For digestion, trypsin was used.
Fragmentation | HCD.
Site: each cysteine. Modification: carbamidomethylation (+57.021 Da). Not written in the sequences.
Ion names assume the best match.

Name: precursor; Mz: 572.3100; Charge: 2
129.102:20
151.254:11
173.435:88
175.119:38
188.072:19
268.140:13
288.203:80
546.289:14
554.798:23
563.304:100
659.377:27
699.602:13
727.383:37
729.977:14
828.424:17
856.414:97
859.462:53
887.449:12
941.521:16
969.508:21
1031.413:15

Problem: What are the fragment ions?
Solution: 175.12 -> y(1) | 288.20 -> y(2) | 546.29 -> y(4) | 659.38 -> y(5) | 859.46 -> y(7) | 727.38 -> b(6) | 856.41 -> b(7) | 969.51 -> b(8) | 268.14 -> b(2)-NH3 | 828.42 -> a(7) | 563.30 -> prec-H2O++

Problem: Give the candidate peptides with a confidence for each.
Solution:
1) QRAELEELR (99%)

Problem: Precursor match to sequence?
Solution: Computed m/z 572.3095, giving +0.9 ppm error.

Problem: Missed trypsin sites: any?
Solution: 1 missed, following R2.

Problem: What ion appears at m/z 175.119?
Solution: The peak at m/z 175.119 is the ion y(1), which here means the last residue (R), charge 1+.

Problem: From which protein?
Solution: Centrosomal protein of 131 kDa (Cep131, Q62036), residues 791 to 799.